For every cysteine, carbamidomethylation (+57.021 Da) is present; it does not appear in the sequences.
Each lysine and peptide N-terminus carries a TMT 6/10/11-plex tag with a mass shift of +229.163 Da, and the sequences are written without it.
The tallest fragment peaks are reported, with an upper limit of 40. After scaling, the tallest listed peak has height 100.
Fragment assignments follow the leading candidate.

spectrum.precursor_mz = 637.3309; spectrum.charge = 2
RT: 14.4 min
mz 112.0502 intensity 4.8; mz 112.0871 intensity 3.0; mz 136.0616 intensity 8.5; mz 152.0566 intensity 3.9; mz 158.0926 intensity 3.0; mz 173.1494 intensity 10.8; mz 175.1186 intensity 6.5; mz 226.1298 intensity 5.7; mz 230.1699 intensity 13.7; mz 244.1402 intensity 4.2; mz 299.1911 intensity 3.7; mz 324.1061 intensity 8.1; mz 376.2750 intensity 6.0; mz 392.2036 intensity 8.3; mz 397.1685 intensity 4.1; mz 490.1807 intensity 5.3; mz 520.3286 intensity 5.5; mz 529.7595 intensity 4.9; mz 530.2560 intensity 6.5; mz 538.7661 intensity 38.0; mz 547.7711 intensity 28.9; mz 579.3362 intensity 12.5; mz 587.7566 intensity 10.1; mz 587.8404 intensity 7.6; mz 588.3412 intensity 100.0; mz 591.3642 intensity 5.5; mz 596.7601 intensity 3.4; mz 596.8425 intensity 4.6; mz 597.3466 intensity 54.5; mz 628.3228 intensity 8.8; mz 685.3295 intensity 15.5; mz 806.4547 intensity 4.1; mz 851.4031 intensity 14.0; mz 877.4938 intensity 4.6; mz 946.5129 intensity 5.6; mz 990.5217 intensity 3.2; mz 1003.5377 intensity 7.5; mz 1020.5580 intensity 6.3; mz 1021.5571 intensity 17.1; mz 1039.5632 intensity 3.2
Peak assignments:
ion	m/z
y1 +K	376.2750
y3 +GS	520.3286
y4 +A	591.3642
y6 +SQ	806.4547
y7 +A	877.4938
b1 +S[+79.9663]	397.1685
prec-H3PO4++	588.3412
prec-H2O++	628.3228
whole tag	230.1699
Interpretation: S[+79.9663]ASQAGSK [very high]
Modified residues: phosphorylation on S1; Calculated monoisotopic mass: 1272.6481 Da; Precursor mass error: -0.7 ppm; Matched intensity: 32%; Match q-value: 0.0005; Source protein: Centromere protein V (CENPV, Q7Z7K6); Measured neutral mass: 1272.647 Da

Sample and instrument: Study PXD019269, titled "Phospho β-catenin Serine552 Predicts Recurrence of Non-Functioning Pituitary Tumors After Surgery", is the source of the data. Sample organism: Homo sapiens. Conditions of this sample: material: pituitary tumour tissue; clinical group: non-functioning pituitary tumour; extract: TiO2 phosphopeptide enrichment; tmt channels: non-invasive/non-recurrent (126), invasive (127, 129), recurrent (130); fraction: bRPLC fraction 12. Digestion enzyme: trypsin. Mass spectrometer: LTQ Orbitrap. Fragmentation method: HCD.